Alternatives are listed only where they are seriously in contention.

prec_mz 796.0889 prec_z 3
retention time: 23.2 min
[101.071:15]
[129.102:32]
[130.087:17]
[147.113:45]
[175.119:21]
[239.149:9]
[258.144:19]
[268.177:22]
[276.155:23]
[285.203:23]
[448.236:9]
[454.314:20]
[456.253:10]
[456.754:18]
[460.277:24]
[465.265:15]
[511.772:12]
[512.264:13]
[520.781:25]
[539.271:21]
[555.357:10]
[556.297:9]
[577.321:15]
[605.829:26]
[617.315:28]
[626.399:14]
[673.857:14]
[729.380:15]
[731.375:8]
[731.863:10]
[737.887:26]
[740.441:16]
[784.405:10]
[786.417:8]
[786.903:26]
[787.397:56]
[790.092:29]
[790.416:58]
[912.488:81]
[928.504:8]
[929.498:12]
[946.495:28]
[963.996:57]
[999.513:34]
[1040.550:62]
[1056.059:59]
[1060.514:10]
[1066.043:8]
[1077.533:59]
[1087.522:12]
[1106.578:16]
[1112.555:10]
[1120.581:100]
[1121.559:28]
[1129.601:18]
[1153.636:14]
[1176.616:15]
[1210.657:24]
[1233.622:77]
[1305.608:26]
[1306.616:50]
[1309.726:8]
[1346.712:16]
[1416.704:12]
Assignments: y1 +K 147.113 | y2 +E 276.155 | y4 +AL 460.277 | y8 946.495 | y9 +M 1077.533 | y9++ 539.271 | y10 +V 1176.616 | y11 +G 1233.622 | y11++ 617.315 | y12 +L 1346.712 | y12++ 673.857 | y13++ +Q 737.887 | y20++ 1066.043 | b4 454.314 | b5 +T 555.357 | b6 +A 626.399 | b7 +N 740.441 | b9 +GD 912.488 | b9++ 456.754 | b10 +Q 1040.550 | b10++ 520.781 | b11 +L 1153.636 | b11++ 577.321 | b12 +G 1210.657 | b12++ 605.829 | b13 +V 1309.726 | b18++ 963.996 | b19++ +A 999.513 | b20++ +L 1056.059 | b21++ +E 1120.581 | y1-H2O 129.102 | y1-NH3 130.087 | y2-H2O 258.144 | y9-NH3 1060.514 | y13-NH3++ 729.380 | b2-NH3 239.149 | b9-NH3++ 448.236 | b10-H2O++ 511.772 | b10-NH3++ 512.264 | prec-H2O+++ 790.092 | prec-NH3+++ 790.416 | internal RDAL 456.253 | imm(Q) 101.071
Call: VRVVTANGDQLGVMNTRDALEK (99%)
PTMs: none
Calculated monoisotopic mass: 2385.2434 Da
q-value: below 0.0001
Protein: Translation initiation factor IF-3 (infC, B2UMJ5)
Organism: Akkermansia muciniphila
Neutral mass: 2385.245 Da
Residues whose order the peaks leave open: V1-R2, G8-D9, N15-D18

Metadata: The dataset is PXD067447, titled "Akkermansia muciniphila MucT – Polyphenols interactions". The sample was prepared from Akkermansia muciniphila ATCC BAA-835. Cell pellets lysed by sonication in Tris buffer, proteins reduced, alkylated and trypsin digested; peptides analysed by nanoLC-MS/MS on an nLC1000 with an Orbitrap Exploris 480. Sample details: strain: MucT (ATCC BAA-835); material: cells; medium: basal medium; treatment: vehicle control; time: 21 h. The protein sample was treated with trypsin for digestion. The fragmentation method was HCD, and the measurements were made on Orbitrap Exploris 480.